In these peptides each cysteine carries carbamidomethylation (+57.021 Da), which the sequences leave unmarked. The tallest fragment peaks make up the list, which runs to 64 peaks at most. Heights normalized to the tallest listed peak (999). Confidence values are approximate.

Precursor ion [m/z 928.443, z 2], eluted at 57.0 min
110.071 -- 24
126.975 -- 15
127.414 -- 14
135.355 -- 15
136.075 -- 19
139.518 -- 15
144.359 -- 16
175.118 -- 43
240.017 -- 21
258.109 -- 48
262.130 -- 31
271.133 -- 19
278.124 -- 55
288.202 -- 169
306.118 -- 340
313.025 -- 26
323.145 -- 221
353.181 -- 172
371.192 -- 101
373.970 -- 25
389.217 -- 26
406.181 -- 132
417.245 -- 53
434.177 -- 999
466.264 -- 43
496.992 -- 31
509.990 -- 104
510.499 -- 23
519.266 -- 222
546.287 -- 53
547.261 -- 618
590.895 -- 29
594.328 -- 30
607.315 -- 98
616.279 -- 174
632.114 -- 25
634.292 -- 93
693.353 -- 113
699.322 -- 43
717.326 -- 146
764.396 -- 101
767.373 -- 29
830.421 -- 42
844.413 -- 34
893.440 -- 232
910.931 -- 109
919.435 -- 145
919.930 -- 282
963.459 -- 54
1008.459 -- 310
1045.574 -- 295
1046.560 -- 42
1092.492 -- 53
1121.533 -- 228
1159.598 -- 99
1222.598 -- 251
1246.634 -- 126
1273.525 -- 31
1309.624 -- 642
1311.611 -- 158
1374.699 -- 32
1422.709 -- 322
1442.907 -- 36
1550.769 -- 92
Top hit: [-17.0265]-QGHQLSTLDEAFEELR
Posterior probability: 99%
Alternatives: none
Mods: cyclisation to pyroglutamate on the N-terminus; Elemental formula: C80H122N22O29; Calculated mass: 1854.8748 Da; Precursor neutral mass: 1854.871 Da; Residues whose order the peaks leave open: Q1-G2
Identified fragments: {"110.071": "imm. H", "175.118": "y1", "278.124": "a3", "288.202": "y2", "306.118": "b3", "323.145": "internal GHQ", "406.181": "a4", "417.245": "y3", "434.177": "b4", "519.266": "a5", "546.287": "y4", "547.261": "b5", "616.279": "b6-H2O", "634.292": "b6", "693.353": "y5", "717.326": "b7-H2O", "764.396": "y6", "767.373": "y13-NH3(2+)", "830.421": "b8-H2O", "844.413": "y14(2+)", "893.440": "y7", "919.435": "p-H2O(2+)", "919.930": "p-NH3(2+)", "963.459": "b9", "1008.459": "y8", "1092.492": "b10", "1121.533": "y9", "1222.598": "y10", "1309.624": "y11", "1422.709": "y12", "1550.769": "y13"}

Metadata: The sample material stems from Homo sapiens. Fragmentation by HCD.